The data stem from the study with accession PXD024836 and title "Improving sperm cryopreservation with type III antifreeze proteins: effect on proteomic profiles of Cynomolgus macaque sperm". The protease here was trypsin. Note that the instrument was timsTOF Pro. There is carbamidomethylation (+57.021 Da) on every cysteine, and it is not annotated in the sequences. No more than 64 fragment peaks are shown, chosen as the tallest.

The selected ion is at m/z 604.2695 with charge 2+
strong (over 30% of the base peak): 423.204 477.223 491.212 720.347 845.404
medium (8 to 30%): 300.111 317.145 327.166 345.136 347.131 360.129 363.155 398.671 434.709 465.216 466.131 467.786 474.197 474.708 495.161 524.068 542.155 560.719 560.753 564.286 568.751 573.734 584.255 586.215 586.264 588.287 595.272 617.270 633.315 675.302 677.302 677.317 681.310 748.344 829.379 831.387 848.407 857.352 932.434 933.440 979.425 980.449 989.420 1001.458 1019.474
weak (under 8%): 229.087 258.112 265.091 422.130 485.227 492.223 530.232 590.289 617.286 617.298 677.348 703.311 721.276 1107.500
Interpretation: TSSSPASVNDSR (90%)
Modifications: none
Molecular formula: C46H78N16O22
Monoisotopic mass: 1206.5477 Da
Precursor mass error: -19.2 ppm
Bond coverage: 8 of 11
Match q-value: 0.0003
Residues the ladder does not order: T1-S2, D10-R12
Marked peaks: 258.112 -> b3-H2O; 345.136 -> b4-H2O; 363.155 -> b4; 423.204 -> y8²⁺; 474.197 -> y4-NH3; 491.212 -> y4; 590.289 -> y5; 595.272 -> prec-H2O²⁺; 677.317 -> y6; 748.344 -> y7; 831.387 -> b9; 845.404 -> y8; 932.434 -> y9; 1001.458 -> y10-H2O; 1019.474 -> y10